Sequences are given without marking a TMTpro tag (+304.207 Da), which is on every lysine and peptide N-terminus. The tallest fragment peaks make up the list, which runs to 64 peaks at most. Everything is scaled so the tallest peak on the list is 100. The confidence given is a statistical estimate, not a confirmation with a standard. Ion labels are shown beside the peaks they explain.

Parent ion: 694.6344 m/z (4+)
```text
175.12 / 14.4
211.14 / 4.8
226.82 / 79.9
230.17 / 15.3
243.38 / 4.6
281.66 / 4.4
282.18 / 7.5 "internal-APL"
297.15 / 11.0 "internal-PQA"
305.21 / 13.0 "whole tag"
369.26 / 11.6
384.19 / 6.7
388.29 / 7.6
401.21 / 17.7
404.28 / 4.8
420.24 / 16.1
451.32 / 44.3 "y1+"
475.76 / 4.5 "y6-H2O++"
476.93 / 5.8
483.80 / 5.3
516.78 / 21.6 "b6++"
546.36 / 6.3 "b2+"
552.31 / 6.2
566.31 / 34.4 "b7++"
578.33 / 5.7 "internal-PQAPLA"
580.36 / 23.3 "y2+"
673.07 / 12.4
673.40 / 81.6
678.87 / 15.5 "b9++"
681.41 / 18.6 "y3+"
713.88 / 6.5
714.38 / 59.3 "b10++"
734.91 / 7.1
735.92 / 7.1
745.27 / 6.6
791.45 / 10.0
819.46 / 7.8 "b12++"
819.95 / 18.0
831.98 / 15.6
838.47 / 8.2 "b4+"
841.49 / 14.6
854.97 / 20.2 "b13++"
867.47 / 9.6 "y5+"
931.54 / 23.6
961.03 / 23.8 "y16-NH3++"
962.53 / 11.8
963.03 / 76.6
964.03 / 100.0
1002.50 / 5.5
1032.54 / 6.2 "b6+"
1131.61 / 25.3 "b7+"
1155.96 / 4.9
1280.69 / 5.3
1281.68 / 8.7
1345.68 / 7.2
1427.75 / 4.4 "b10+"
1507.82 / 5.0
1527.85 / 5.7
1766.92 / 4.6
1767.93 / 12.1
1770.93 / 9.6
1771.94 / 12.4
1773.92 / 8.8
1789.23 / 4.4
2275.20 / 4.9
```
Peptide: QIYEHGVPQAPLAVTGETEK - confident
Formula: C112[13C]14H201N27[15N]4O38
Error: -0.5 ppm
Measured neutral mass: 2774.508 Da

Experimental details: The digesting enzyme was trypsin. The measurements were made on Orbitrap Fusion Lumos.